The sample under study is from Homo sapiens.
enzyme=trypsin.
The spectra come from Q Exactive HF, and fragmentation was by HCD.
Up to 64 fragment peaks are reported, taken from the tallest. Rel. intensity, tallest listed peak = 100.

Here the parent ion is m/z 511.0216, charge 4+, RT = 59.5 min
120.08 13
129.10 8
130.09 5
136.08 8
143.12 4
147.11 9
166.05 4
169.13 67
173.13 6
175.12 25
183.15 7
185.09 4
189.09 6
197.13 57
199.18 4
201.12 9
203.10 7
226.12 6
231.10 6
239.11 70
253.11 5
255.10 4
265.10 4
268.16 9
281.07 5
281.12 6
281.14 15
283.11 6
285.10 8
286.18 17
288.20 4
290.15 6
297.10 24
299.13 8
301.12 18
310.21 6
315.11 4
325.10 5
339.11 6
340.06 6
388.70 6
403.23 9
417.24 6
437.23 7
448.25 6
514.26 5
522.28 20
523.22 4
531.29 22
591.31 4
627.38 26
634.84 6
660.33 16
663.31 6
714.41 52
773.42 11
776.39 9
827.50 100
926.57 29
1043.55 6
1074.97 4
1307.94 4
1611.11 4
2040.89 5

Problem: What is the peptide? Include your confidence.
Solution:
1. M(ox)HLAGHLPLGPQLEQLDR - near certain

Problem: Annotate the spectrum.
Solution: y(1) at 175.12, y(4) at 531.29, b(10)++ at 522.28, y(5) at 660.33, y(6) at 773.42, b(7) at 776.39, y(3) at 403.23, b(2) at 285.10, b(8)++ at 437.23, b(6) at 663.31, y(2) at 290.15, b(10) at 1043.55, b(12)++ at 634.84, b(7)++ at 388.70, y(4)-NH3 at 514.26